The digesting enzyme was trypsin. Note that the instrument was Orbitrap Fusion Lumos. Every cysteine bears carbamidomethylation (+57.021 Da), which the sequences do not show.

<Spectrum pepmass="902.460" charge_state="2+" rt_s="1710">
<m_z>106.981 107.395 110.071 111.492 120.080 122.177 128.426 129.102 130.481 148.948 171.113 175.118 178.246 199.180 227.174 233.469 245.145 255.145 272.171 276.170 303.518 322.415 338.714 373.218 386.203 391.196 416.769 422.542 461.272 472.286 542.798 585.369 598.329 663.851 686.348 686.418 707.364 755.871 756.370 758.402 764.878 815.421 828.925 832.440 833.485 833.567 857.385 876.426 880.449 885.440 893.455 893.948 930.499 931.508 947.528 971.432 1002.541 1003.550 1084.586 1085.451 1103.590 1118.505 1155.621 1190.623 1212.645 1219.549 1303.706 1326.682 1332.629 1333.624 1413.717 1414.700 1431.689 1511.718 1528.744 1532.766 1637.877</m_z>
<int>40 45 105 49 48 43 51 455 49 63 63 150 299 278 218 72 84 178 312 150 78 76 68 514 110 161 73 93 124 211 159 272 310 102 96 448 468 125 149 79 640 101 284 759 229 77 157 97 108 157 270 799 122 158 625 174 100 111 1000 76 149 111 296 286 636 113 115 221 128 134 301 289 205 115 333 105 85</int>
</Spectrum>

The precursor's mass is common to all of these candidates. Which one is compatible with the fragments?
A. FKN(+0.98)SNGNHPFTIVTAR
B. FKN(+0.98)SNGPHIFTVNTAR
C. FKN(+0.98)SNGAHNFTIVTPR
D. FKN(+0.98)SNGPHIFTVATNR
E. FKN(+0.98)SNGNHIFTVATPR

Candidate C. b and y ions that find a matching peak: 12 for A, 12 for B, 27 for C, 13 for D and 16 for E.

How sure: high
Annotated peaks: y(1)+ 175.118 | y(2)+ 272.171 | y(3)+ 373.218 | y(4)+ 472.286 | y(5)+ 585.369 | y(6)+ 686.418 | y(7)+ 833.485 | y(8)+ 947.528 | y(9)+ 1084.586 | y(9)++ 542.798 | y(10)+ 1155.621 | y(11)+ 1212.645 | y(12)+ 1326.682 | y(12)++ 663.851 | y(13)+ 1413.717 | y(13)++ 707.364 | y(14)+ 1528.744 | y(14)++ 764.878 | y(15)++ 828.925 | b(2)+ 276.170 | b(3)+ 391.196 | b(8)+ 857.385 | b(9)+ 971.432 | b(10)+ 1118.505 | b(11)+ 1219.549 | b(12)+ 1332.629 | b(13)+ 1431.689 | y(2)-NH3+ 255.145 | y(8)-NH3+ 930.499 | y(14)-NH3+ 1511.718 | y(14)-H2O++ 755.871 | y(14)-NH3++ 756.370 | prec-H2O++ 893.455 | prec-NH3++ 893.948 | int FTIV 461.272 | immonium H 110.071 | immonium F 120.080 | b(12)+ isotope 1333.624